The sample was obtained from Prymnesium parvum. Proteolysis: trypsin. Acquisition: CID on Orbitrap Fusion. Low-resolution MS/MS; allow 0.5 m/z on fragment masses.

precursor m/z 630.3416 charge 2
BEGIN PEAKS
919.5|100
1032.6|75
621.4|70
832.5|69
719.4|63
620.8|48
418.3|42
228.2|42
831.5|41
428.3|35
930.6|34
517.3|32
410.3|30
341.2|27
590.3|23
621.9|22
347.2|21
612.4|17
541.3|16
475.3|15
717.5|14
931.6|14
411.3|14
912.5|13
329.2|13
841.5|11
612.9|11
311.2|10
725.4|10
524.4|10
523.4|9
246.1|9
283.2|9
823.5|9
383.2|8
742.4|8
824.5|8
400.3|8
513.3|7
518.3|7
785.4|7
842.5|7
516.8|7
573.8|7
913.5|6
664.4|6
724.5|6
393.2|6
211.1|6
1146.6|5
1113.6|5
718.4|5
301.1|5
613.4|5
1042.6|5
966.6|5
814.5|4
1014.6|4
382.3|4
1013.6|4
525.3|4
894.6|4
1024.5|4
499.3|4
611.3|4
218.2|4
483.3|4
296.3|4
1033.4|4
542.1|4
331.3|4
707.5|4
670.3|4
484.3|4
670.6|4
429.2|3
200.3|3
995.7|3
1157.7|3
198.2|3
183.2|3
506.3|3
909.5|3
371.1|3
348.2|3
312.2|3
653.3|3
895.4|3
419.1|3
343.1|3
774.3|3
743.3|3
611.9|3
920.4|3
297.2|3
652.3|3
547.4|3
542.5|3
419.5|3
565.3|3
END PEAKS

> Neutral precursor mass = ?
It is 1258.669 Da, since (m/z − 1.00728) × 2 gives that value.

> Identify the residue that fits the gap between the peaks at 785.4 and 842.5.
The gap is 57.1, which matches glycine (G), residue mass 57.0.

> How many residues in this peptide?
The peptide has 12 residues.

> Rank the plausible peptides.
INLSLEDGSIAK (99%)

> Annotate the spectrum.
  211.1 b2-NH3
  218.2 y2
  228.2 b2
  331.3 y3
  341.2 b3
  410.3 b4-H2O
  418.3 y4
  419.1 y4+i
  428.3 b4
  429.2 b4+i
  475.3 y5
  513.3 a5
  523.4 b5-H2O
  524.4 b5-NH3
  525.3 b5-NH3+i
  541.3 b5
  542.1 b5+i
  590.3 y6
  621.4 precursor-H2O^2
  653.3 b6-NH3
  719.4 y7
  785.4 b7
  832.5 y8
  842.5 b8
  912.5 b9-NH3
  913.5 b9-NH3+i
  919.5 y9
  920.4 y9+i
  1024.5 b10-H2O
  1032.6 y10
  1033.4 y10+i
  1042.6 b10
  1113.6 b11
  1146.6 y11

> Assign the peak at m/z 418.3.
The ion y4 gives the peak at m/z 418.3; it corresponds to the last 4 residues (SIAK), charge 1+.

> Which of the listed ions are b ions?
b2, b3, b4, b5, b7, b8, b10 and b11.